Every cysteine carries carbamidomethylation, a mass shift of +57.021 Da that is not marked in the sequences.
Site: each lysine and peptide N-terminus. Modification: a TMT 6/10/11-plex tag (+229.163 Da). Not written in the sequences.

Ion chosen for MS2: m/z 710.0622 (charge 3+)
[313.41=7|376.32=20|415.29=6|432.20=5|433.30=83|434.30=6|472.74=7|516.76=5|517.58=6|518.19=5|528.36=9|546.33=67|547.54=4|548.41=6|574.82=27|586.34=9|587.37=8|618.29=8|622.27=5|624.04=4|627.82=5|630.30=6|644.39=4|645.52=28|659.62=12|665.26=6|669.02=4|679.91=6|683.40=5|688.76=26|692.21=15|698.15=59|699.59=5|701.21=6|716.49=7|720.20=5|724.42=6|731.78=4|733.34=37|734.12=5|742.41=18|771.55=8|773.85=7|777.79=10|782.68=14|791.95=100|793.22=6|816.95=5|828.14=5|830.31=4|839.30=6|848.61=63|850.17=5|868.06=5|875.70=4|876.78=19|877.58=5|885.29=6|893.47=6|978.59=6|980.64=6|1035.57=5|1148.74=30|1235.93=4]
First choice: QASSIFDGLSTM(+15.99)VIGK
Confidence in the match: very high, 99%
Formula: C88[13C]8H160N20[15N]2O29S
Calculated mass: 2127.1651 Da
Cleavages seen: 10 of 15
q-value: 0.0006
Protein: Glyceraldehyde-3-phosphate dehydrogenase (GAPDH3, A0SNX1)
Location: 304-319
Precursor neutral mass: 2127.165 Da
Cleavage: one end was not made by the enzyme
Residues the ladder does not order: Q1-I5, F6-D7
Fragment matches: y1 376.32, y2-H2O 415.29, y2 433.30, y2 M+1 434.30, y3-H2O 528.36, y3 546.33, b9++ 574.82, b4-NH3 586.34, b10++ 618.29, y4 645.52, b11++ 669.02, y11-H2O++ 698.15, b5 716.49, b12-H2O++ 733.34, b12++ 742.41, b13++ 791.95, b14++ 848.61, b7 978.59, y7 980.64, b8 1035.57, b9 1148.74

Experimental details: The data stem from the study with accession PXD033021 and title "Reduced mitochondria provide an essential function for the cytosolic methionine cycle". Origin (species): Paratrimastix pyriformis. Conditions of this sample: material: cells; tmt channels: differential centrifugation subcellular fractions (LOPIT). The peptides result from digestion with trypsin. The measurements used Orbitrap Fusion as the mass spectrometer and CID for fragmentation. Fragment m/z values are accurate only to about 0.5.